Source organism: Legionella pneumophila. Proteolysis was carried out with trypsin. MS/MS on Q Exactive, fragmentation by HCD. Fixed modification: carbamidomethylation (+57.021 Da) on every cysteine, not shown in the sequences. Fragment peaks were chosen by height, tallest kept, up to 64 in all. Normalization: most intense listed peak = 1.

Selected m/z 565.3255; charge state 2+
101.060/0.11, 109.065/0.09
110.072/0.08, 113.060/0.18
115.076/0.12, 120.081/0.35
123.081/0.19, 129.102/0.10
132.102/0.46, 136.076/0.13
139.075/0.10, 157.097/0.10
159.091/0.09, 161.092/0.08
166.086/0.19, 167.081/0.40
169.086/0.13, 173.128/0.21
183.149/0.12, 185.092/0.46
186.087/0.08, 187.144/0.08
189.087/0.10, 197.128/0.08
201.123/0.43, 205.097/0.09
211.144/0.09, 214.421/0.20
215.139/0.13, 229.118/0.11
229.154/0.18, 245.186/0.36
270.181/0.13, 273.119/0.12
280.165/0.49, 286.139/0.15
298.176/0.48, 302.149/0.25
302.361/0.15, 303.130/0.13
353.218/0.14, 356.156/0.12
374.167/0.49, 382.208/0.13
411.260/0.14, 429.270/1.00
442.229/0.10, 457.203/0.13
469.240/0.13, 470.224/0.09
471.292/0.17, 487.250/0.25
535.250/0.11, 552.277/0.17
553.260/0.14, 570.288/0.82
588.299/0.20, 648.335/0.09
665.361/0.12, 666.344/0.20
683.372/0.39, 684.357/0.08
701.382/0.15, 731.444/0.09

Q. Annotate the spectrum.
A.
y1	132.10
y2	245.19
y4	429.27
b2	189.09
b3	303.13
b4	374.17
b5	487.25
b6	588.30
b7	701.38
y4-H2O	411.26
b4-H2O	356.16
b5-H2O	469.24
b5-NH3	470.22
b6-H2O	570.29
b7-H2O	683.37
b7-NH3	684.36
a2	161.09
internal SNA	273.12
internal IPS-H2O	280.17
internal IPS	298.18

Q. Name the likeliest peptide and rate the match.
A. TSNAITIPSIL (confidence 99%)

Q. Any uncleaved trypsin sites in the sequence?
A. No, none.

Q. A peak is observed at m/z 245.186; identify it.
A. The annotation at m/z 245.186 is y2, which stands for the last 2 residues (IL), charge 1+.

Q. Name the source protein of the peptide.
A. Peptidase M12B domain-containing protein (JBJ86_13460, A0AAN5T1S5), residues 738 to 748 (not unique: other genes encoding it, 2).

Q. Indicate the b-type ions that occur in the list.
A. b2, b3, b4, b5, b6 and b7.